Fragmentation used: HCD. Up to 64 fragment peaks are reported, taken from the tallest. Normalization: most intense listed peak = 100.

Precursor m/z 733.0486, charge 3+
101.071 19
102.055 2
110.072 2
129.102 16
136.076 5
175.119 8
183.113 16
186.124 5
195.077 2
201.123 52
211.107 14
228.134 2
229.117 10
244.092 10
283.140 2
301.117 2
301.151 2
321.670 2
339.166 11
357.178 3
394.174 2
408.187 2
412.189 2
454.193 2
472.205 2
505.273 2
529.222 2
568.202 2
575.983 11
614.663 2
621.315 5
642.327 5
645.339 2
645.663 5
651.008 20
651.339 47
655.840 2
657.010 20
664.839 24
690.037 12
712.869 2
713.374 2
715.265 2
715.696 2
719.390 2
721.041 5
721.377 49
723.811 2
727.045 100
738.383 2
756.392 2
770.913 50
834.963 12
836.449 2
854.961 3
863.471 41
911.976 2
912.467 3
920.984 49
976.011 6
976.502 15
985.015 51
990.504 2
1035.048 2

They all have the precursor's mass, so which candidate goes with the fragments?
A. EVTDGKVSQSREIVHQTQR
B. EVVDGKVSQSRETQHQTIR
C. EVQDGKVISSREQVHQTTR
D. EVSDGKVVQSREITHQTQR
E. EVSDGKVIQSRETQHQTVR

Pick C, EVQDGKVISSREQVHQTTR.

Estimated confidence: almost certain, 99%
Marked peaks: y1 175.119, y4 505.273, y5 642.327, y5^2 321.670, y10^2 621.315, y12^2 721.377, y13^2 770.913, y14^2 834.963, y15^2 863.471, y16^2 920.984, y17^2 985.015, y17^3 657.010, y18^3 690.037, b2 229.117, b3 357.178, b4 472.205, b5 529.222, b7 756.392, b12^2 664.839, y12-NH3^2 712.869, y15-NH3^2 854.961, y16-H2O^2 911.976, y16-NH3^2 912.467, y17-H2O^2 976.011, y17-NH3^2 976.502, b2-H2O 211.107, b3-H2O 339.166, b4-H2O 454.193, b7-H2O 738.383, b12-H2O^2 655.840, a1 102.055, a2 201.123, precursor-H2O^3 727.045, internal-GK 186.124, internal-VQ 228.134, internal-QD 244.092, internal-DGK 301.151, Imm-Q 101.071, Imm-H 110.072, y12-NH3^2 13C 713.374